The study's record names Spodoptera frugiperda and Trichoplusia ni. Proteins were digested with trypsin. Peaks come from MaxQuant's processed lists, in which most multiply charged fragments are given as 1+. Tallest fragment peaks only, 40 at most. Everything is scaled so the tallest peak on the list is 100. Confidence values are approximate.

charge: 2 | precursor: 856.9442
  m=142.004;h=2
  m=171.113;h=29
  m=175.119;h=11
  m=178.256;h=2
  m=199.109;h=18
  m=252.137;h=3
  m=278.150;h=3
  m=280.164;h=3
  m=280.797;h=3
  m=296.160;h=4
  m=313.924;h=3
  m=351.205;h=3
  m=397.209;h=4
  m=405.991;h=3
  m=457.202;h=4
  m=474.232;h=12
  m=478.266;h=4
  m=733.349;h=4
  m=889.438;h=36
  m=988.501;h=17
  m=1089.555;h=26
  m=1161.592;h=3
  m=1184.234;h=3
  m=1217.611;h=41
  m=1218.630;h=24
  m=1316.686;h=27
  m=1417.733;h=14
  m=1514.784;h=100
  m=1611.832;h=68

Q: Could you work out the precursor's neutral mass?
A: Neutral mass: 1711.874 Da; formula: (m/z − 1.00728) × 2.

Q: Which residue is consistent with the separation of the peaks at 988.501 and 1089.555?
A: They sit 101.054 apart, and that matches threonine (T) (residue mass 101.048).

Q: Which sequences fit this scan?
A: {"TPPTVGATVGVASTPSDR": "99%"}

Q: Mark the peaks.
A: 175.12 (y1), 474.23 (y4), 733.35 (y7), 889.44 (y9), 988.50 (y10), 1089.56 (y11), 1217.61 (y13), 1316.69 (y14), 1417.73 (y15), 1514.78 (y16), 1611.83 (y17), 199.11 (b2), 296.16 (b3), 397.21 (b4), 457.20 (y4-17), 278.15 (b3-18), 478.27 (b5-18), 171.11 (a2)

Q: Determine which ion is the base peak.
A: Ion: y16. m/z: 1514.784. Corresponds to the last 16 residues (PTVGATVGVASTPSDR), charge 1+.